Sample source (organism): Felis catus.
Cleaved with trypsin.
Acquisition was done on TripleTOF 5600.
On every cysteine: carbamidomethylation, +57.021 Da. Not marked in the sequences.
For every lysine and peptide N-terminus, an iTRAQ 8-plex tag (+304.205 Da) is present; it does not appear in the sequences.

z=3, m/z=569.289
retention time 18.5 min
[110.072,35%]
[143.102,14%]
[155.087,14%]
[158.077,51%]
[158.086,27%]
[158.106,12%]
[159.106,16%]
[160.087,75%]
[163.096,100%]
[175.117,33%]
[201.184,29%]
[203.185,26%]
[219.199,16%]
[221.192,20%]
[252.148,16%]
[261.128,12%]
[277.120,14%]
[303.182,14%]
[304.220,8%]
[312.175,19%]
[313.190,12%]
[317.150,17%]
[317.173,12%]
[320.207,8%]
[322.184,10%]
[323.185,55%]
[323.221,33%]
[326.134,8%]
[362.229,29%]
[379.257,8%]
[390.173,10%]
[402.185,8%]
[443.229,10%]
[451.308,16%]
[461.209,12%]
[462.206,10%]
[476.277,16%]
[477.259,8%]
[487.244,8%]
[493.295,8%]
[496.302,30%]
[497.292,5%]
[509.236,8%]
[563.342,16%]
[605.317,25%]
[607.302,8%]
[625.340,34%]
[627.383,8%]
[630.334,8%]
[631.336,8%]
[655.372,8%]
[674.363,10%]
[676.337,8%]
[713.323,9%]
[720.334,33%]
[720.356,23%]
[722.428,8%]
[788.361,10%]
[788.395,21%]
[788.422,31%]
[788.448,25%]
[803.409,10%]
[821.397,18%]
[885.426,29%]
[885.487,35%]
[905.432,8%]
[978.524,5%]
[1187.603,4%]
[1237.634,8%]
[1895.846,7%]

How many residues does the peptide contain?
The peptide is 12 residues long.

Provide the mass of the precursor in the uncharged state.
It comes to 1704.845 Da, via (m/z − 1.00728) × 3.

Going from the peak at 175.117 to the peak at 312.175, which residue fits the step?
A residue mass of 137.059, that of histidine (H), matches the observed gap of 137.058.

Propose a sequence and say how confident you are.
GNEDTPYEAIHR
ID confidence: 99%
Other possibilities: none found

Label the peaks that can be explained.
110.072 [imm H] | 175.117 [y1] | 312.175 [y2] | 322.184 [internal AIH] | 362.229 [b1] | 443.229 [y7²⁺] | 476.277 [b2] | 496.302 [y4] | 605.317 [b3] | 625.340 [y5] | 720.356 [b4] | 788.395 [y6] | 821.397 [b5]